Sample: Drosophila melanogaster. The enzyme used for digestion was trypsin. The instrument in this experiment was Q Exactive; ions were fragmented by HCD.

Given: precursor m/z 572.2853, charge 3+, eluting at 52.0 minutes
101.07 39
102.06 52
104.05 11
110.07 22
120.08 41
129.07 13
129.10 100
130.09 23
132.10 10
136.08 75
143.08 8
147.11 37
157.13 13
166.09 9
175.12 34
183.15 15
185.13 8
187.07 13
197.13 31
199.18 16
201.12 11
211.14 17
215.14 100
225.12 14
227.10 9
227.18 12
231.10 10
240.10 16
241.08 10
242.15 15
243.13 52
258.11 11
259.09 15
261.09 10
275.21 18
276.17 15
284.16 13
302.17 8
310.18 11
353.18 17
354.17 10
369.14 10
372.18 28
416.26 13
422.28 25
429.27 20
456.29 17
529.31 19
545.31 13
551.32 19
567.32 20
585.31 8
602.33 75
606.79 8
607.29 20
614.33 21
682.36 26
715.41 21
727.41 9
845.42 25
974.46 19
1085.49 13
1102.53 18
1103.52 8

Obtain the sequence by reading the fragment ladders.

The 3+ precursor ion, m/z 572.2853, has neutral mass 1713.834 Da.

y fragments, read from the C-terminus, starting with one water and one proton (19.018):
y1 147.11: +128.09 = K
y2 275.21: +128.10 = K
y3 422.28: +147.07 = F
y4 551.32: +129.04 = E
y5 682.36: +131.04 = M
y6 845.42: +163.06 = Y
y7 974.46: +129.04 = E
y8 1102.53: +128.07 = Q
Step from the last y ion to MH+: 612.31 = a gap, not read here

We read the b series from the N-terminus, starting from a proton (1.007):
b2 243.13: +242.12 = possibly E + L/I, or K + N (order not shown)
b3 372.18: +129.05 = E

b 372.18 plus y 1102.53 differs from the neutral mass plus two protons by 241.14 = possibly L/I + Q (order not shown)

Combined: [242.12]E[241.14]QEYMEFKK. These steps give only the mass of each gap.

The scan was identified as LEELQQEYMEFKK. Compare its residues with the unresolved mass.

Gap 242.12 -> LE (242.127)
Gap 241.14 -> LQ (241.143)
Whole peptide: calculated 1713.828 Da, measured 1713.834.

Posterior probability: 99%
Assigned peaks: 215.14 a2 | 129.10 y1-H2O | 136.08 imm Y | 102.06 imm E | 243.13 b2 | 120.08 imm F | 101.07 imm Q | 147.11 y1 | 372.18 b3 | 682.36 y5 | 845.42 y6 | 422.28 y3 | 130.09 y1-NH3 | 607.29 y9-NH3++ | 974.46 y7 | 551.32 y4 | 275.21 y2 | 1102.53 y8 | 240.10 int. QE-H2O | 242.15 int. LQ | 259.09 int. EE | 276.17 int. FK | 225.12 b2-H2O | 1085.49 y8-NH3 | 258.11 int. QE | 104.05 imm M | 354.17 b3-H2O | 231.10 int. EE-CO | 261.09 int. ME | 241.08 int. EE-H2O | 606.79 y9-H2O++